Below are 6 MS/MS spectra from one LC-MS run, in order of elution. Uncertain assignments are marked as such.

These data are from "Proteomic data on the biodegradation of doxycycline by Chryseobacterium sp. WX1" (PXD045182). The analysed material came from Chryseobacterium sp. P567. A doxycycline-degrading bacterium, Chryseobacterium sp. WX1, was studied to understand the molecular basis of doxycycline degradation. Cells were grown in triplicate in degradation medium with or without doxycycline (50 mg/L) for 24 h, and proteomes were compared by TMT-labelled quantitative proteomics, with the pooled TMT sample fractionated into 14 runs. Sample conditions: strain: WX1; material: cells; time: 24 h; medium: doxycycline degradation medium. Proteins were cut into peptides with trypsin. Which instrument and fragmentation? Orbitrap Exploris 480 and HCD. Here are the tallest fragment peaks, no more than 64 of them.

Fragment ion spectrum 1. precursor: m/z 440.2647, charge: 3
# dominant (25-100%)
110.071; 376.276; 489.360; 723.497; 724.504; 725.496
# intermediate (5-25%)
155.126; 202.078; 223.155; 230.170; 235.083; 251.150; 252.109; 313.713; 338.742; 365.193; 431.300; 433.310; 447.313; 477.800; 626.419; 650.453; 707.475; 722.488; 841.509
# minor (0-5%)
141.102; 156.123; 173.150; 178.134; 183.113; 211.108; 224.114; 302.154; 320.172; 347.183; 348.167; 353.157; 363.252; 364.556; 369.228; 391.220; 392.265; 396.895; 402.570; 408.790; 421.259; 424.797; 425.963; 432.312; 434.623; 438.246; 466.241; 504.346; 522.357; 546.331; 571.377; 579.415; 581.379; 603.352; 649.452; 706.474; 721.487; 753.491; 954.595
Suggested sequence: INHLSQHLK[TMT6plex]
Confidence in the match: 99%
Not ruled out: -
Fragment ions: 376.276 y1; 489.360 y2; 626.419 y3; 313.713 y3^2+; 841.509 y5; 421.259 y5^2+; 954.595 y6; 477.800 y6^2+; 546.331 y7^2+; 364.556 y7^3+; 603.352 y8^2+; 402.570 y8^3+; 365.193 b3; 369.228 y4-NH3^2+; 211.108 b2-NH3; 348.167 b3-NH3; 353.157 internal SQH; 466.241 internal HLSQ; 110.071 immonium H; 230.170 tag ion

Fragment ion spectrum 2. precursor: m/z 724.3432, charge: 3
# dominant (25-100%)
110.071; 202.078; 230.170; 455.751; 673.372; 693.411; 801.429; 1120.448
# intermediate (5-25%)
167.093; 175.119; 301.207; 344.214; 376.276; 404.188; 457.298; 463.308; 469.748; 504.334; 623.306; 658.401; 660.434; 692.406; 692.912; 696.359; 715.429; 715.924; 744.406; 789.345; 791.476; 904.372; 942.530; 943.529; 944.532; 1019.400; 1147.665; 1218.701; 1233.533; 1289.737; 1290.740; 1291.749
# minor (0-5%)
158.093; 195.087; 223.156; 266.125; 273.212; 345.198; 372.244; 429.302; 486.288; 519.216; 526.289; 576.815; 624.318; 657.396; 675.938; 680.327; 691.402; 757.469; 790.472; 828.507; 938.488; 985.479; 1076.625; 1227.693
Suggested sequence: [TMT6plex]-NITDAGHLTDDGNVDNDR
Confidence in the match: 70%
Not ruled out: [TMT6plex]-NITDAGHLTDDGDVNNDR 30%
Fragment ions (top candidate): 175.119 y1; 404.188 y3; 519.216 y4; 789.345 y7; 904.372 y8; 1019.400 y9; 1120.448 y10; 1233.533 y11; 344.214 b1; 457.298 b2; 673.372 b4; 744.406 b5; 801.429 b6; 938.488 b7; 469.748 b7^2+; 526.289 b8^2+; 576.815 b9^2+; 158.093 y1-NH3; 429.302 a2; 167.093 internal GH-CO; 195.087 internal GH; 266.125 internal AGH; 110.071 immonium H; 230.170 tag ion

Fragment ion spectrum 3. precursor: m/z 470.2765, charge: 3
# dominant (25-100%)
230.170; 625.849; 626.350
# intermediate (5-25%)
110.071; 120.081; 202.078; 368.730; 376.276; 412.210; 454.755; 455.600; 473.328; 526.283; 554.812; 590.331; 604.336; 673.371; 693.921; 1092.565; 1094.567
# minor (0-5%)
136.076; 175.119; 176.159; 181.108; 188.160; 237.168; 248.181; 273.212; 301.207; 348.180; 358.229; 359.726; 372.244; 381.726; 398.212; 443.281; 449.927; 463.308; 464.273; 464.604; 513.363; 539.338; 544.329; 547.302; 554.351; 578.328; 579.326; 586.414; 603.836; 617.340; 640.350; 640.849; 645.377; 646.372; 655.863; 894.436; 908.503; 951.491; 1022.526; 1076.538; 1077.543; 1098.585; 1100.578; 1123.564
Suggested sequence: unknown

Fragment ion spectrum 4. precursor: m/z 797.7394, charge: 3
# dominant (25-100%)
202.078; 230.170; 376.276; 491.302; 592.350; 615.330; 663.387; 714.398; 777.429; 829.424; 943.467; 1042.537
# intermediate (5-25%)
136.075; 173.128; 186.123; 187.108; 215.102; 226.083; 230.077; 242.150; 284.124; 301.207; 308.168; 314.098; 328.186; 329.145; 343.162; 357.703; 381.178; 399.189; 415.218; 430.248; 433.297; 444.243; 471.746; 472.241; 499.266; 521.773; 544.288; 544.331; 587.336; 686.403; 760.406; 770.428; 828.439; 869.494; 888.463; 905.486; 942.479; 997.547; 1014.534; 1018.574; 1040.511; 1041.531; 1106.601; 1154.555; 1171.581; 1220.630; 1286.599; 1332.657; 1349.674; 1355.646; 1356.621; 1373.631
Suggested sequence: [TMT6plex]-AENAVN[Deamidated]NVEN[Deamidated]SLQNATDK[TMT6plex]
Confidence in the match: 85%
Not ruled out: [TMT6plex]-AENAVNN[Deamidated]VEN[Deamidated]SLQNATDK[TMT6plex] 10%
Fragment ions (top candidate): 376.276 y1; 491.302 y2; 592.350 y3; 663.387 y4; 777.429 y5; 905.486 y6; 1018.574 y7; 1220.630 y9; 1349.674 y10; 301.207 b1; 430.248 b2; 544.288 b3; 615.330 b4; 714.398 b5; 829.424 b6; 943.467 b7; 1042.537 b8; 1171.581 b9; 1286.599 b10; 1373.631 b11; 760.406 y5-NH3; 888.463 y6-NH3; 444.243 y6-H2O^2+; 1332.657 y10-NH3; 1154.555 b9-NH3; 1356.621 b11-NH3; 587.336 a4; 686.403 a5; 1014.534 a8; 187.108 internal VN[Deamidated]-CO; 215.102 internal VN[Deamidated]; 230.077 internal N[Deamidated]N; 242.150 internal LQ; 329.145 internal VN[Deamidated]N; 343.162 internal NVE; 230.170 tag ion

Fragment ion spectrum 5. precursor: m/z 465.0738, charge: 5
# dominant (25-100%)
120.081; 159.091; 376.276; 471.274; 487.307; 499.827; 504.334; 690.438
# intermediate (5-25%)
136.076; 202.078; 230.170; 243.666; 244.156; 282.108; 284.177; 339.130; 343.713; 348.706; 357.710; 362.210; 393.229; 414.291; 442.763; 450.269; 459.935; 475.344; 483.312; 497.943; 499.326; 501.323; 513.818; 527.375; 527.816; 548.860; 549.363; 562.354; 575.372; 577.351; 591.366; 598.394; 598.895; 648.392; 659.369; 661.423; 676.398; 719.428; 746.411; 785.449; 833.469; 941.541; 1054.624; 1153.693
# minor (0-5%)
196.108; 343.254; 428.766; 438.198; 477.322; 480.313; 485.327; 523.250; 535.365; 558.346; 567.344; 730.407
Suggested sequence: [TMT6plex]-LHSFAVGLVGS[Dehydrated]PDLAAAQK[TMT6plex]
Confidence in the match: 60%
Not ruled out: [TMT6plex]-LHSFAVGLVGSPD[Dehydrated]LAAAQK[TMT6plex] 30%
Fragment ions (top candidate): 376.276 y1; 504.334 y2; 575.372 y3; 343.254 b1; 480.313 b2; 567.344 b3; 284.177 b3^2+; 357.710 b4^2+; 785.449 b5; 393.229 b5^2+; 442.763 b6^2+; 941.541 b7; 471.274 b7^2+; 1054.624 b8; 527.816 b8^2+; 1153.693 b9; 577.351 b9^2+; 746.411 b13^2+; 487.307 y2-NH3; 244.156 y2-NH3^2+; 558.346 y3-NH3; 348.706 b4-H2O^2+; 282.108 internal S[Dehydrated]PD; 339.130 internal GS[Dehydrated]PD; 120.081 immonium F; 230.170 tag ion

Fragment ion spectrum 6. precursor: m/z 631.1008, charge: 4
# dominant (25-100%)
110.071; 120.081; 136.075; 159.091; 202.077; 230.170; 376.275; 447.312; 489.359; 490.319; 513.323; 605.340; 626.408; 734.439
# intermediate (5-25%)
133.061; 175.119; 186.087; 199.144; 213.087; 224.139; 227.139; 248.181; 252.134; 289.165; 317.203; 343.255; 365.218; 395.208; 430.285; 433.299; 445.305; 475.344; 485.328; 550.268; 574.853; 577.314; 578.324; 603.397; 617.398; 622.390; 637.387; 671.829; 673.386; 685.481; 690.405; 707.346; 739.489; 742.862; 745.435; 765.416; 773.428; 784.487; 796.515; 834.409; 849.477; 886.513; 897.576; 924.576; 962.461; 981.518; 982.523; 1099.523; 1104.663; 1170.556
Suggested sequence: [TMT6plex]-SPVLLGQIAATAAHQNDGPYIR
Confidence in the match: 99%
Not ruled out: -
Fragment ions: 175.119 y1; 605.340 y5; 834.409 y7; 962.461 y8; 1099.523 y9; 550.268 y9^2+; 1170.556 y10; 671.829 y12^2+; 707.346 y13^2+; 742.862 y14^2+; 317.203 b1; 513.323 b3; 626.408 b4; 739.489 b5; 796.515 b6; 924.576 b7; 485.328 a3; 110.071 immonium H; 136.075 immonium Y; 230.170 tag ion